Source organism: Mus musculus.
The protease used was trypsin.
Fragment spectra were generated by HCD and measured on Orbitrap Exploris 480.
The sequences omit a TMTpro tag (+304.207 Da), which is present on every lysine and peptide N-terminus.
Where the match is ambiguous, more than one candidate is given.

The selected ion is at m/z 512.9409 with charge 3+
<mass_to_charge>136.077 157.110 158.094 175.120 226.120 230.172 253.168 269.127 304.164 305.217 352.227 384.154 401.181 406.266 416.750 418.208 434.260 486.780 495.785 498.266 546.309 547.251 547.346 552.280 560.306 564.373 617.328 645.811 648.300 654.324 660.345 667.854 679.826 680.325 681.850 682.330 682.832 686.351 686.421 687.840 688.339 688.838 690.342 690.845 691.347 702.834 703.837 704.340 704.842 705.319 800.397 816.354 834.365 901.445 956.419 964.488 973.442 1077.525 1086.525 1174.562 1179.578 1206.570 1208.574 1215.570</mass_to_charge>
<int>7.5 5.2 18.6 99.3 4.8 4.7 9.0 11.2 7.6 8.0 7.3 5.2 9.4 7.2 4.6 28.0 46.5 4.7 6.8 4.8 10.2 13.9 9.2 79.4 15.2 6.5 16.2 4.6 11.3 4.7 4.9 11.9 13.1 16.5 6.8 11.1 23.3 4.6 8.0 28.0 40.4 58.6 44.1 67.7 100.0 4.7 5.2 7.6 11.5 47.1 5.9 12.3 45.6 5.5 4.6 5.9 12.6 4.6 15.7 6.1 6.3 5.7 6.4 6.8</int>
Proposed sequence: ELREGTENER
How sure: 0.99
Runners-up: -
Formula: C56[13C]7H106N18[15N]2O24
Monoisotopic mass: 1535.7864 Da
Error: +9.4 ppm
Share of listed intensity explained: 48%
From protein: Stromal interaction molecule 1 (Stim1, P70302)
Residues: 302-311
Observed mass: 1535.801 Da
Fragment assignments: 157.110 = y1-18, 158.094 = y1-17, 175.120 = y1, 304.164 = y2, 305.217 = intact tag, 352.227 = b3^2, 401.181 = y3-17, 406.266 = a1, 416.750 = b4^2, 418.208 = y3, 434.260 = b1, 486.780 = b6-18^2, 495.785 = b6^2, 547.251 = y4, 547.346 = b2, 552.280 = y9^2, 560.306 = b7^2, 617.328 = b8^2, 648.300 = y5, 681.850 = b9^2, 686.421 = b3-17, 705.319 = y6, 816.354 = y7-18, 834.365 = y7, 973.442 = y8-17, 1086.525 = y9-17